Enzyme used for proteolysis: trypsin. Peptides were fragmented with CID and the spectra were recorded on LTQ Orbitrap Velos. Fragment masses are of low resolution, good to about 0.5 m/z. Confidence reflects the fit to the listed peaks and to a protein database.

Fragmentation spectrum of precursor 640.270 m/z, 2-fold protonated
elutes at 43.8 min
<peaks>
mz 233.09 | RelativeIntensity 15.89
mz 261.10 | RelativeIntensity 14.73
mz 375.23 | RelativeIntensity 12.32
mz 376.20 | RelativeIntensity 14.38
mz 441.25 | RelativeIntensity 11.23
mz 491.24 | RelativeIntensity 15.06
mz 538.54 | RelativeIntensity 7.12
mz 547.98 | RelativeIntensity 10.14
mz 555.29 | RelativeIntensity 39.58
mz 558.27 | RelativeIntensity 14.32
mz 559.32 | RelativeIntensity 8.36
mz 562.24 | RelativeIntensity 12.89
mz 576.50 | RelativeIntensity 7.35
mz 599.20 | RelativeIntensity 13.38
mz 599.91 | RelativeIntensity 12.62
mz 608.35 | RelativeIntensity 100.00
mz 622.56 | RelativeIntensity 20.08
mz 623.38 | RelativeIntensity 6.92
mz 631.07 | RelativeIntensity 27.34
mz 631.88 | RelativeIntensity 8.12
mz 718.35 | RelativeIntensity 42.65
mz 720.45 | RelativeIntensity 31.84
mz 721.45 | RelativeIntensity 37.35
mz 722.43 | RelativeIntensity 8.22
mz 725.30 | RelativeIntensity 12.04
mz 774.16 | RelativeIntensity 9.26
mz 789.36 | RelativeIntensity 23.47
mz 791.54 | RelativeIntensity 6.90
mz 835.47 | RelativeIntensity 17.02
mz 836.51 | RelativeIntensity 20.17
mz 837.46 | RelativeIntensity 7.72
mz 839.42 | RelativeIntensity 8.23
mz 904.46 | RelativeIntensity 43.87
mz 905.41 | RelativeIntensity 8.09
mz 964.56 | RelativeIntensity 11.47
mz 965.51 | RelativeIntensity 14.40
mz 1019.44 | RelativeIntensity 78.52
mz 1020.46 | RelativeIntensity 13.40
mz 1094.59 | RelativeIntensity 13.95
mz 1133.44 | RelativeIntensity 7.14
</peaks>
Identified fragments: 441.25 is y3 | 555.29 is y4 | 718.35 is y5 | 789.36 is y6 | 904.46 is y7 | 1019.44 is y8 | 261.10 is b2 | 376.20 is b3 | 491.24 is b4 | 562.24 is b5 | 725.30 is b6 | 839.42 is b7 | 1133.44 is b9 | 233.09 is a2 | 905.41 is y7 isotope | 1020.46 is y8 isotope
Potential peptides:
1) M[Oxidation]LDDAYNFM[Oxidation]K (confident)
Monoisotopic mass: 1278.5261 Da
Backbone bonds with an ion: 7 of 9
Measured neutral mass: 1278.525 Da
Stretches of unproven order: M1-L2, F8-M9